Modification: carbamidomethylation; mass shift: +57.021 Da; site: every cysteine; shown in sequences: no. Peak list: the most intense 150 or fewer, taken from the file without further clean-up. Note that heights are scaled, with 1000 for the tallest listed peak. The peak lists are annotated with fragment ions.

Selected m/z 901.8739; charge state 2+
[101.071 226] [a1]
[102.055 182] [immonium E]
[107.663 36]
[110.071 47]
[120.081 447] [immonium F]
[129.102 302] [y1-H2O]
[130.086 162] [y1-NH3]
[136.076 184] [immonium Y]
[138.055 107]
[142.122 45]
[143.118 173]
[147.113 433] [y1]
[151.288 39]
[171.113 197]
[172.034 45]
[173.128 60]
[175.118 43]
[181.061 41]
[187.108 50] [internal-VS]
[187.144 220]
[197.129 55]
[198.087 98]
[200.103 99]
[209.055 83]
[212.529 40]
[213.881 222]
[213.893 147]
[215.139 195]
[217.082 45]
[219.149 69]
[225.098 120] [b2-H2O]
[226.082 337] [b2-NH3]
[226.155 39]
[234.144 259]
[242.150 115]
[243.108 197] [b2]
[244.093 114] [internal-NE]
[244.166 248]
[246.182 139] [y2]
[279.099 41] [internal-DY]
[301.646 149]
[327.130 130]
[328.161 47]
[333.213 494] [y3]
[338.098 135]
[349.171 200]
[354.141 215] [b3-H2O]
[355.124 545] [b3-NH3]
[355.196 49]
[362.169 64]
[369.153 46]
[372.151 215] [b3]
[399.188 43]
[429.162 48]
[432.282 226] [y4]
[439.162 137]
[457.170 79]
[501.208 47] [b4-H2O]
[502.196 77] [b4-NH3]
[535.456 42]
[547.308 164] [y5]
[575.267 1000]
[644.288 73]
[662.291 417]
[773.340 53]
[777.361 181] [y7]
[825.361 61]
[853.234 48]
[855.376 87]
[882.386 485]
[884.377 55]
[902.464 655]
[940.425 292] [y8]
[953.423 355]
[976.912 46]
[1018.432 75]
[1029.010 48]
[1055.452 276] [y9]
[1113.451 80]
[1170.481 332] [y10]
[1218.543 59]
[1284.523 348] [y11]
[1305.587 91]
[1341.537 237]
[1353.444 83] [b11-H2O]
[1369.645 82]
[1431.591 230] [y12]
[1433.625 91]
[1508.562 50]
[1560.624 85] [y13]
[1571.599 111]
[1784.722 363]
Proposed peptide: QNEFNDDYDDDVSVK
Assignment confidence: 99%
Share of listed intensity explained: 44%

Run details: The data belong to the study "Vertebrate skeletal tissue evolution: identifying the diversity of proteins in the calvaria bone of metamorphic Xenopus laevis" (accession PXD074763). The analysed material came from Xenopus laevis. Conditions of this sample: material: calvaria bone (frontoparietal); time: stage NF60 (metamorphic tadpole). The sample was digested using trypsin. Which instrument? Q Exactive HF-X. Charge deconvolution was applied to those fragments whose charge was readable.